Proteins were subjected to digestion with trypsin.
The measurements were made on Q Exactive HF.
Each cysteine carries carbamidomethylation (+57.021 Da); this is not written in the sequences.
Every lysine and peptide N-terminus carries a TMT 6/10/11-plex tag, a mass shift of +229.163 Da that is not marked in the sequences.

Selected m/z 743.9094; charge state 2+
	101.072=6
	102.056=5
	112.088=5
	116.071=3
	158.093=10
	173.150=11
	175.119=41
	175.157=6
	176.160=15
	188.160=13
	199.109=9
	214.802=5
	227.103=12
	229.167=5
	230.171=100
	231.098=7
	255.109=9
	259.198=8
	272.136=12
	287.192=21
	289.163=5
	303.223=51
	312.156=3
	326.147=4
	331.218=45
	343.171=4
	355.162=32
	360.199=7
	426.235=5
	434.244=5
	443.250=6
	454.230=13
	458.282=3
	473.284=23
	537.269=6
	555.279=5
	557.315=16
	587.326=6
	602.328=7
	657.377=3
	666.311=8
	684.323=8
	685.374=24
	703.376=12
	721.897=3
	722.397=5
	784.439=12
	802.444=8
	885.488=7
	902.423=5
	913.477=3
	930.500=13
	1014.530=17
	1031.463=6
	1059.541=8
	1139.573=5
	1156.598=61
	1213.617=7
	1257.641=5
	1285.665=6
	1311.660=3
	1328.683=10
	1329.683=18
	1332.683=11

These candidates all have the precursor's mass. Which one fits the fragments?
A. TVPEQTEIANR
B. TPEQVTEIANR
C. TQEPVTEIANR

B, TPEQVTEIANR.

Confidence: 0.99
Fragment matches: 101.07 imm. Q, 102.06 imm. E, 112.09 imm. R-17, 158.09 y1-17, 175.12 y1, 199.11 PE-28 internal, 227.10 PE internal, 230.17 cleaved tag, 231.10 TE internal, 272.14 y2-17, 289.16 y2, 303.22 a1, 331.22 b1, 343.17 y3-17, 355.16 PEQ internal, 360.20 y3, 443.25 VTEI internal, 454.23 PEQV internal, 473.28 y4, 555.28 PEQVT internal, 557.32 b3, 602.33 y5, 657.38 a4, 684.32 PEQVTE internal, 685.37 b4, 703.38 y6, 784.44 b5, 802.44 y7, 885.49 b6, 913.48 y8-17, 930.50 y8, 1014.53 b7, 1059.54 y9, 1139.57 y10-17, 1156.60 y10